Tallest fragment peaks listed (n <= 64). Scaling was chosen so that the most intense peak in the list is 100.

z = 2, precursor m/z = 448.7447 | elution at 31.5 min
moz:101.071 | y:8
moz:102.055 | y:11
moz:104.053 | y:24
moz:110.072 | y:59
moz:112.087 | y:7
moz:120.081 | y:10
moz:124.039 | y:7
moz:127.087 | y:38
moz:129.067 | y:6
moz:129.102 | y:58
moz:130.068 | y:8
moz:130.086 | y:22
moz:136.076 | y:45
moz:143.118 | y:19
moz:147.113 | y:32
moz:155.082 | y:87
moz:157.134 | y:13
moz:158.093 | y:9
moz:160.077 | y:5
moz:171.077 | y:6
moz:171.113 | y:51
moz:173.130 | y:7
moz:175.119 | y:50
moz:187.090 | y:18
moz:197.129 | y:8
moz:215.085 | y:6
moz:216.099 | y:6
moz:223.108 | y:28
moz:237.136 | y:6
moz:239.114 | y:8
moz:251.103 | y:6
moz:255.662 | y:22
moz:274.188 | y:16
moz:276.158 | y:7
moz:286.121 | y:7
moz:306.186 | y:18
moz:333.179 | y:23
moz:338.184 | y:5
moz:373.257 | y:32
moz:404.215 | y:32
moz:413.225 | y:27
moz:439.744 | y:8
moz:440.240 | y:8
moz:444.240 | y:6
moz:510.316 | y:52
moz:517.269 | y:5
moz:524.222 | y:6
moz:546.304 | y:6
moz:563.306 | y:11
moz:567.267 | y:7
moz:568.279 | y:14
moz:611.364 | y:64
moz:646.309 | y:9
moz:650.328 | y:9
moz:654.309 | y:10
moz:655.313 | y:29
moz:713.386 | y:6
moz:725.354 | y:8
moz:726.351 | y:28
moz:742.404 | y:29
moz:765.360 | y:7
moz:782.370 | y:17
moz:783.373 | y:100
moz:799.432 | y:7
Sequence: (+26)-AGMTHVVR
ID confidence: 80%
Other candidates: anything else (confidence 20%)
Precursor neutral mass: 895.475 Da
Ion assignments:
175.119	y1
274.188	y2
373.257	y3
510.316	y4
255.662	y4^2+
611.364	y5
306.186	y5^2+
742.404	y6
799.432	y7
155.082	b2
286.121	b3
158.093	y1-17
127.087	a2
237.136	int. HV
239.114	int. TH
338.184	int. THV
104.053	imm M
110.072	imm H
112.087	imm R-17

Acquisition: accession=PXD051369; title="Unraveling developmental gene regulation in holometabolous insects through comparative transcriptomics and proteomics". Organism of origin: Bombyx mori. Enzymatic digestion was performed using trypsin. Instrument: Orbitrap Exploris 480; fragmentation: HCD.